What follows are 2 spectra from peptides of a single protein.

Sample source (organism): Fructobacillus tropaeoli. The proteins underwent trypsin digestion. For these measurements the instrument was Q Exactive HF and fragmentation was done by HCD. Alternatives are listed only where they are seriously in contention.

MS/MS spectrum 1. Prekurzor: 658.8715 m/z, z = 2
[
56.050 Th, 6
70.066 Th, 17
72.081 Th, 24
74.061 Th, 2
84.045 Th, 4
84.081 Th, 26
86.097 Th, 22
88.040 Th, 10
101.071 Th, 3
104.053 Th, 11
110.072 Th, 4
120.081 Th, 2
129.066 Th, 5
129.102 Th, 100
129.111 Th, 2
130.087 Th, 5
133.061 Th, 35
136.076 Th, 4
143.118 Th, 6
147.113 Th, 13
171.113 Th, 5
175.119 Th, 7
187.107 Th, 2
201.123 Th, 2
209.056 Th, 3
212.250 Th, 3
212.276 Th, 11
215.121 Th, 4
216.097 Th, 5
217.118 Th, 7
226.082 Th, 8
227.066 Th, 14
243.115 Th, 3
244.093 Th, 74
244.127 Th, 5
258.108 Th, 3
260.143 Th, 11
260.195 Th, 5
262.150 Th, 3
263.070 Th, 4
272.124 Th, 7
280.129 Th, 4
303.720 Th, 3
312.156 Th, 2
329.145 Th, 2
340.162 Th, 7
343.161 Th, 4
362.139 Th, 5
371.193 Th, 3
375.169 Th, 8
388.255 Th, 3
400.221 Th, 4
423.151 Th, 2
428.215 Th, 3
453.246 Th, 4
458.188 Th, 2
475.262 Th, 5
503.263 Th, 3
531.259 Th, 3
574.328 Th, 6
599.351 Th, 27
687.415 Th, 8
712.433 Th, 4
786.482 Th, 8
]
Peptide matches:
1. MKDGVVLVNVSR - high
Annotation:
[
56.050 Th, 6 "n/a"
70.066 Th, 17 "n/a"
72.081 Th, 24 "Imm-V"
74.061 Th, 2 "n/a"
84.045 Th, 4 "n/a"
84.081 Th, 26 "Imm-K-17"
86.097 Th, 22 "Imm-L/I"
88.040 Th, 10 "Imm-D"
101.071 Th, 3 "n/a"
104.053 Th, 11 "Imm-M"
110.072 Th, 4 "n/a"
120.081 Th, 2 "n/a"
129.066 Th, 5 "n/a"
129.102 Th, 100 "n/a"
129.111 Th, 2 "n/a"
130.087 Th, 5 "n/a"
133.061 Th, 35 "n/a"
136.076 Th, 4 "n/a"
143.118 Th, 6 "n/a"
147.113 Th, 13 "n/a"
171.113 Th, 5 "n/a"
175.119 Th, 7 "y1"
187.107 Th, 2 "n/a"
201.123 Th, 2 "n/a"
209.056 Th, 3 "n/a"
212.250 Th, 3 "n/a"
212.276 Th, 11 "n/a"
215.121 Th, 4 "n/a"
216.097 Th, 5 "n/a"
217.118 Th, 7 "n/a"
226.082 Th, 8 "n/a"
227.066 Th, 14 "n/a"
243.115 Th, 3 "b2-17"
244.093 Th, 74 "n/a"
244.127 Th, 5 "n/a"
258.108 Th, 3 "n/a"
260.143 Th, 11 "b2"
260.195 Th, 5 "n/a"
262.150 Th, 3 "y2"
263.070 Th, 4 "n/a"
272.124 Th, 7 "n/a"
280.129 Th, 4 "n/a"
303.720 Th, 3 "n/a"
312.156 Th, 2 "n/a"
329.145 Th, 2 "n/a"
340.162 Th, 7 "n/a"
343.161 Th, 4 "n/a"
362.139 Th, 5 "n/a"
371.193 Th, 3 "n/a"
375.169 Th, 8 "b3"
388.255 Th, 3 "n/a"
400.221 Th, 4 "n/a"
423.151 Th, 2 "n/a"
428.215 Th, 3 "n/a"
453.246 Th, 4 "n/a"
458.188 Th, 2 "n/a"
475.262 Th, 5 "y4"
503.263 Th, 3 "a5"
531.259 Th, 3 "b5"
574.328 Th, 6 "y5"
599.351 Th, 27 "n/a"
687.415 Th, 8 "y6"
712.433 Th, 4 "n/a"
786.482 Th, 8 "y7"
]
Probable second peptide in the scan: DQVDM(ox)LPNGAIK (2+, m/z 658.83): y1 at 147.113, b2 at 244.093, y2 at 260.195, b3 at 343.161, y4 at 388.255, b4 at 458.188, y6 at 599.351, y7 at 712.433

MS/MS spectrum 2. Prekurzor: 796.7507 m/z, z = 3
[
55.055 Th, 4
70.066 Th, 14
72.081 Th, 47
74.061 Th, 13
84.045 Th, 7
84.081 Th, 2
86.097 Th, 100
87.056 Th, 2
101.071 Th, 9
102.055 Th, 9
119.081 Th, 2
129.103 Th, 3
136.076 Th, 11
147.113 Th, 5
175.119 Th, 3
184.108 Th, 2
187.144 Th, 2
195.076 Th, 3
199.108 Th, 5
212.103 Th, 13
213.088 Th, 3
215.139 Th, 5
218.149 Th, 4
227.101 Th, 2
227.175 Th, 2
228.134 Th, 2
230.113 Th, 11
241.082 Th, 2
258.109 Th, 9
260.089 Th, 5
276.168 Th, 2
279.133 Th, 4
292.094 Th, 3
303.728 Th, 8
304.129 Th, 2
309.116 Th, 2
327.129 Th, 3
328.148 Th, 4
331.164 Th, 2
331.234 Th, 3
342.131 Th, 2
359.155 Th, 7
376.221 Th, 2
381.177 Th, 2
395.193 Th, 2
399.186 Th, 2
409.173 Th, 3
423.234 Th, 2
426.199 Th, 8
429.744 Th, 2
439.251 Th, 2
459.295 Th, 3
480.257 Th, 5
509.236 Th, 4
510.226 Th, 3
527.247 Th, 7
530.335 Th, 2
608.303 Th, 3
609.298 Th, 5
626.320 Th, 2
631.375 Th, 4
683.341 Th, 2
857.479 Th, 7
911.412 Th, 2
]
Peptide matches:
1. NPDVTVGYTQELLTPETAQLAK - high
Annotation:
[
55.055 Th, 4 "n/a"
70.066 Th, 14 "Imm-P"
72.081 Th, 47 "Imm-V"
74.061 Th, 13 "y1(2+)"
84.045 Th, 7 "Imm-E-18"
84.081 Th, 2 "Imm-K-17"
86.097 Th, 100 "Imm-L/I"
87.056 Th, 2 "a1"
101.071 Th, 9 "Imm-Q"
102.055 Th, 9 "Imm-E"
119.081 Th, 2 "n/a"
129.103 Th, 3 "y1-18"
136.076 Th, 11 "Imm-Y"
147.113 Th, 5 "y1"
175.119 Th, 3 "n/a"
184.108 Th, 2 "a2"
187.144 Th, 2 "internal LT-28"
195.076 Th, 3 "b2-17"
199.108 Th, 5 "internal TP"
212.103 Th, 13 "b2"
213.088 Th, 3 "internal PD"
215.139 Th, 5 "internal LT"
218.149 Th, 4 "y2"
227.101 Th, 2 "internal PE"
227.175 Th, 2 "internal LL"
228.134 Th, 2 "n/a"
230.113 Th, 11 "internal TQ"
241.082 Th, 2 "n/a"
258.109 Th, 9 "internal QE"
260.089 Th, 5 "n/a"
276.168 Th, 2 "n/a"
279.133 Th, 4 "n/a"
292.094 Th, 3 "n/a"
303.728 Th, 8 "n/a"
304.129 Th, 2 "n/a"
309.116 Th, 2 "b3-18"
327.129 Th, 3 "b3"
328.148 Th, 4 "internal TPE"
331.164 Th, 2 "n/a"
331.234 Th, 3 "y3"
342.131 Th, 2 "n/a"
359.155 Th, 7 "internal TQE"
376.221 Th, 2 "n/a"
381.177 Th, 2 "n/a"
395.193 Th, 2 "n/a"
399.186 Th, 2 "internal PETA"
409.173 Th, 3 "b4-17"
423.234 Th, 2 "n/a"
426.199 Th, 8 "b4"
429.744 Th, 2 "n/a"
439.251 Th, 2 "n/a"
459.295 Th, 3 "y4"
480.257 Th, 5 "n/a"
509.236 Th, 4 "b5-18"
510.226 Th, 3 "b5-17"
527.247 Th, 7 "b5"
530.335 Th, 2 "y5"
608.303 Th, 3 "b6-18"
609.298 Th, 5 "b6-17"
626.320 Th, 2 "b6"
631.375 Th, 4 "y6"
683.341 Th, 2 "b7"
857.479 Th, 7 "y8"
911.412 Th, 2 "n/a"
]

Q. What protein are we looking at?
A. D-lactate dehydrogenase (FTRO_0060350, A0A3F3HFV6).

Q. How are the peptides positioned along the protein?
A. NPDVTVGYTQELLTPETAQLAK (23-44), MKDGVVLVNVSR (224-235).

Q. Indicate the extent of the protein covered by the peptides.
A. Residues covered: 34; residues in the protein: 331; coverage: 10%.